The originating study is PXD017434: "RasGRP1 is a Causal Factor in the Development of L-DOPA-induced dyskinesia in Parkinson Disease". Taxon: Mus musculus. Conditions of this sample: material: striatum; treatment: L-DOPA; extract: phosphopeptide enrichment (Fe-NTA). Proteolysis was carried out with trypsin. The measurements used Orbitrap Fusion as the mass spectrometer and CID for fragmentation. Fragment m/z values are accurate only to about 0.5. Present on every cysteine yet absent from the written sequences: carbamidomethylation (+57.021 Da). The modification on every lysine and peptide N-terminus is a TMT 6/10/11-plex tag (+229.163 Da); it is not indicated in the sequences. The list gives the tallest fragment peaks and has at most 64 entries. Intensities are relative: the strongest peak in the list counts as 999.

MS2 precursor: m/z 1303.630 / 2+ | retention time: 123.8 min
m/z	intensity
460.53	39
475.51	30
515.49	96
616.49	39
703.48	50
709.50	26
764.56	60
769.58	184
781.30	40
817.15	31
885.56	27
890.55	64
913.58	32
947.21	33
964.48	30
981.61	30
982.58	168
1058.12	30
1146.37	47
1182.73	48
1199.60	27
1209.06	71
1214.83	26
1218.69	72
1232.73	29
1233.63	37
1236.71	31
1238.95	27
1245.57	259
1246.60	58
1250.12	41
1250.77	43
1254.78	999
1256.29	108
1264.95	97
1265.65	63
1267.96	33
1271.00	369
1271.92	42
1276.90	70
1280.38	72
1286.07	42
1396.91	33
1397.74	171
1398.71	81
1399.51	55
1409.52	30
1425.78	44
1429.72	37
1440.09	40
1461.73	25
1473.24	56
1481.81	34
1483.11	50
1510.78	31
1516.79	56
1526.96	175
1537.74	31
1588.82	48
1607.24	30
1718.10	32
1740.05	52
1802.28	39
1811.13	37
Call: DVATSPIS[Phospho]PTENNTTPPDALTR (90%)
Modifications: phosphorylation on S8; Elemental formula: C104[13C]4H178N28[15N]O43P; Theoretical neutral mass: 2605.2475 Da; Intensity explained: 42%; Species: Mus musculus; Neutral mass: 2605.245 Da
Fragment assignments: 460.53 y4, 769.58 y7, 1199.60 y11, 1429.72 y13, 1526.96 y14, 515.49 b3, 616.49 b4, 703.48 b5, 913.58 b7, 1182.73 y11-NH3, 947.21 y18-H3PO4 2+, 982.58 b8-H3PO4, 1537.74 b13-H3PO4, 1740.05 b15-H3PO4, 885.56 a7, 1250.77 a10, 1254.78 prec-H3PO4 2+